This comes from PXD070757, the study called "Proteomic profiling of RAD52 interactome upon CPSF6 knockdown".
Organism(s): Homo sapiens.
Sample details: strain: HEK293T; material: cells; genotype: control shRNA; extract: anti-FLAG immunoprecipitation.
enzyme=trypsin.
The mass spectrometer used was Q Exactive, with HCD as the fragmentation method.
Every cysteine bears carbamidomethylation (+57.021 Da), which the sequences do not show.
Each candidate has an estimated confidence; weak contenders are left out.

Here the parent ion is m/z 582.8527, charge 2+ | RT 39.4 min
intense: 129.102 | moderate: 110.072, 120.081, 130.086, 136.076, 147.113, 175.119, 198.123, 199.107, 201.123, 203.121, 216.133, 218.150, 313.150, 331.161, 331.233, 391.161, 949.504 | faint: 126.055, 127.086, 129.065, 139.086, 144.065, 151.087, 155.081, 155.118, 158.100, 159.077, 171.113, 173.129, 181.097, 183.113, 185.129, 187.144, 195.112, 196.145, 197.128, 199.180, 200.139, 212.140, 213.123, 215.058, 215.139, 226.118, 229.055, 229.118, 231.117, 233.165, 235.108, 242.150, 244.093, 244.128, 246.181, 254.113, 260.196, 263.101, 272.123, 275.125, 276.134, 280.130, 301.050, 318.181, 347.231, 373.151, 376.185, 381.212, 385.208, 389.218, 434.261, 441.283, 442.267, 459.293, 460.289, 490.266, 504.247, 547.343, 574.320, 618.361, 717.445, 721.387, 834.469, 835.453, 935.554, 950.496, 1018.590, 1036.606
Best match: KTAFGIISTVK
ID confidence: high, 99%
Modified residues: none | Formula: C54H93N13O15 | Monoisotopic mass: 1163.6914 Da | Mass error: -0.5 ppm | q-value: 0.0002 | Order taken from the database: A3-F4, G5-I6
Assigned peaks: 147.113 y_1, 246.181 y_2, 347.231 y_3, 434.261 y_4, 547.343 y_5, 717.445 y_7, 935.554 y_9, 1036.606 y_10, 618.361 b_6, 1018.590 b_10, 129.102 y_1-H2O, 130.086 y_1-NH3, 212.140 b_2-H2O, 213.123 b_2-NH3, 120.081 imm(F)
Apparently also in the isolation window: SKDIFDQLAK (2+), giving 216.133 b_2, 218.150 y_2, 331.161 b_3, 331.233 y_3, 459.293 y_4, 574.320 y_5, 721.387 y_6, 834.469 y_7